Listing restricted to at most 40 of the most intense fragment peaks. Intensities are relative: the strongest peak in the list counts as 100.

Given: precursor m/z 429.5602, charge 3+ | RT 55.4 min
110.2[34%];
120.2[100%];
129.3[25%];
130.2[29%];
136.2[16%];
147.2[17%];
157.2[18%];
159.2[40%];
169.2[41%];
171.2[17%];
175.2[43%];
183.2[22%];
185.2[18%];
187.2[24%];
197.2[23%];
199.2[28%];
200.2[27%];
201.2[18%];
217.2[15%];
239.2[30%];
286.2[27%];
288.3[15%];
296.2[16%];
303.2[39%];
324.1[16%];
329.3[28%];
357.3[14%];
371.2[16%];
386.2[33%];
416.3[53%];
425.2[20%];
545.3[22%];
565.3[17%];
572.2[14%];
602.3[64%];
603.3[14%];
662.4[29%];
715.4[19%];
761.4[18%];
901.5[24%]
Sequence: FTHWLGEIQR (firm, 99%)
Modified residues: none
Elemental formula: C60H87N17O15
Calculated monoisotopic mass: 1285.6568 Da
Cleavages seen: 7 of 9
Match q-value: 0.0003
Observed mass: 1285.659 Da
Residues whose order the peaks leave open: F1-H3
Peak assignments: {"imm H": 110.2, "imm F": 120.2, "y1-H2O": 157.2, "imm W": 159.2, "y1": 175.2, "y2": 303.2, "b3": 386.2, "y3": 416.3, "y4": 545.3, "b4": 572.2, "y5": 602.3, "y5 isotope": 603.3, "y6": 715.4, "y7": 901.5}

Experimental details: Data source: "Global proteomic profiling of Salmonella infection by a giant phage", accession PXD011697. Species sampled: Salmonella phage SPN3US. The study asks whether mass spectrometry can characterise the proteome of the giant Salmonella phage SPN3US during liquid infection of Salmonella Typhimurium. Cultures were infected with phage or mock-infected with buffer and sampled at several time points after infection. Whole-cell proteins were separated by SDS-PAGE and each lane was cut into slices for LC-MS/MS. Proteins were digested with trypsin. The measurements were made on Orbitrap Fusion Lumos. Expect fragment mass errors of up to 0.5 m/z.